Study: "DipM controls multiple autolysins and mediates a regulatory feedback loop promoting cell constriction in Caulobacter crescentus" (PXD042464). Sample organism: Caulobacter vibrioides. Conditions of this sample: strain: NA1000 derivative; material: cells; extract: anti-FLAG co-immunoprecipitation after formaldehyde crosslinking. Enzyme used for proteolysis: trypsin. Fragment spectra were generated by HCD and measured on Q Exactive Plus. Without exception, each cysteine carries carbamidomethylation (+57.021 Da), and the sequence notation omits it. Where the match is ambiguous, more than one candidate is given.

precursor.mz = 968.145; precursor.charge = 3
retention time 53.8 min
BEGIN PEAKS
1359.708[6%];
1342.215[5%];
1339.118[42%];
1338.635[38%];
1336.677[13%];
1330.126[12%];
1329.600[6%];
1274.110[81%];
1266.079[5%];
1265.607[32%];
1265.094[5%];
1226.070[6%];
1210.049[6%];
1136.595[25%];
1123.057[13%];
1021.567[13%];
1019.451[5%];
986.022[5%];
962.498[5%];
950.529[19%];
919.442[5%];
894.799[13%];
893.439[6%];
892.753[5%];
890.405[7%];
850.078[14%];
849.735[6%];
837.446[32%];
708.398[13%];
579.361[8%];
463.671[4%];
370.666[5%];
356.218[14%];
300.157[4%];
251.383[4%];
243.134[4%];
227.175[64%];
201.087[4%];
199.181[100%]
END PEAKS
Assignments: 199.181 a2, 201.087 int. AE, 227.175 b2, 243.134 int. IE, 300.157 int. DAI, 356.218 b3, 579.361 y4, 708.398 y5, 837.446 y6, 849.735 y22+++, 892.753 y23+++, 950.529 y7, 1021.567 y8, 1136.595 y9, 1265.094 y22-H2O++, 1274.110 y22++, 1336.677 y11, 1338.635 y23++
Proposed peptide: LIEPTAYRGEDYGTAEDAIEEYLRK (confidence 0.90)
Modified residues: none | Calculated monoisotopic mass: 2901.4032 Da | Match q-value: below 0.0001 | Protein match: Glucokinase (glk, B8GXA8) | Residues: 34-58 | Organism: Caulobacter vibrioides | Order not shown by the fragments: P4-T14, A15-E16, Y22-K25